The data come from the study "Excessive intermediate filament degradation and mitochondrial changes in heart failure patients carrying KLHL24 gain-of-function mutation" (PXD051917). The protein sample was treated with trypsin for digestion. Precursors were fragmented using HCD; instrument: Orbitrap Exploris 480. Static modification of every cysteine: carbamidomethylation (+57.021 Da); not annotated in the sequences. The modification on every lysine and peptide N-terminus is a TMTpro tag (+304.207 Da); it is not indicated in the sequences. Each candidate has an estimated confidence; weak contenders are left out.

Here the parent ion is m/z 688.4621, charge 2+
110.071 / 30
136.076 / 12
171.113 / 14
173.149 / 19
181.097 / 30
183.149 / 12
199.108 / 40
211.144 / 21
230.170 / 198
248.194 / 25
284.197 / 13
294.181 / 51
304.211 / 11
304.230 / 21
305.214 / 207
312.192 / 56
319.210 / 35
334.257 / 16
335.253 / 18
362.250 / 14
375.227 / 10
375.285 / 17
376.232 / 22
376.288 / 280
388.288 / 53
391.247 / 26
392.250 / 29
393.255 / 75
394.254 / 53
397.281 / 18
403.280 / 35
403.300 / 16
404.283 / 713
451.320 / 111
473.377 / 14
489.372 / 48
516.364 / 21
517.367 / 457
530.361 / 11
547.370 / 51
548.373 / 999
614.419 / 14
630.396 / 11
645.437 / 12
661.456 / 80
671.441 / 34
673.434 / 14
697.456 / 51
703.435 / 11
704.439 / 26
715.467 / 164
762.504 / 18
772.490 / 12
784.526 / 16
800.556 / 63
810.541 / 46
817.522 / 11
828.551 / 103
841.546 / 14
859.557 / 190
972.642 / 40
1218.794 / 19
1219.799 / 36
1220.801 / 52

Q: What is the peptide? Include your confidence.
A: VLPTIPK (prob. 99%)

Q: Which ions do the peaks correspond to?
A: 171.113 is int PT-CO; 181.097 is int PT-H2O; 183.149 is int LP-CO; 199.108 is int PT; 211.144 is int LP; 294.181 is int LPT-H2O; 305.214 is tag ion; 312.192 is int LPT; 376.288 is a1; 404.283 is b1; 451.320 is y1; 489.372 is a2; 517.367 is b2; 530.361 is y2-H2O; 548.373 is y2; 614.419 is b3; 661.456 is y3; 697.456 is b4-H2O; 715.467 is b4; 762.504 is y4; 800.556 is a5; 810.541 is b5-H2O; 828.551 is b5; 841.546 is y5-H2O; 859.557 is y5; 972.642 is y6

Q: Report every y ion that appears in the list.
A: y1, y2, y3, y4, y5 and y6.